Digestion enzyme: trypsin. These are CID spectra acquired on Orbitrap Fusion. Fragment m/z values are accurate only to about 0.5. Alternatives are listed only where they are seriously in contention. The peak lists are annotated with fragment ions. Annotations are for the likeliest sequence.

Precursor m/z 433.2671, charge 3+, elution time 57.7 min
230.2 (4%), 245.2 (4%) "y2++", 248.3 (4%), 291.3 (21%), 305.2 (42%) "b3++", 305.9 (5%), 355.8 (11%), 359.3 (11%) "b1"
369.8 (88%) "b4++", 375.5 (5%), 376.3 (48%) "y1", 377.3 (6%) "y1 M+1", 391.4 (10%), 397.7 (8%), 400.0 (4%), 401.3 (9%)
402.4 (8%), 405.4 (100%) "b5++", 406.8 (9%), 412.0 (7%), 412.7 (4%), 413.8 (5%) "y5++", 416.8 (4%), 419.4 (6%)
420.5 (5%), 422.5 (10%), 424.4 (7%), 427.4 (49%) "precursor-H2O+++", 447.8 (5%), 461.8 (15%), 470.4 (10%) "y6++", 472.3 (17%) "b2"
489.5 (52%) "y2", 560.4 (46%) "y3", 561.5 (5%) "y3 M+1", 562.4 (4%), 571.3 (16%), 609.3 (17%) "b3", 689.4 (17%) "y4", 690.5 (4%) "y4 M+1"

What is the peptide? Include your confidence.
[TMT6plex]-EIHEALK[TMT6plex]
Match confidence: near certain, 99%

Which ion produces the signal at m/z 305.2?
The signal at m/z 305.2 corresponds to b3++, namely the first 3 residues (EIH), charge 2+.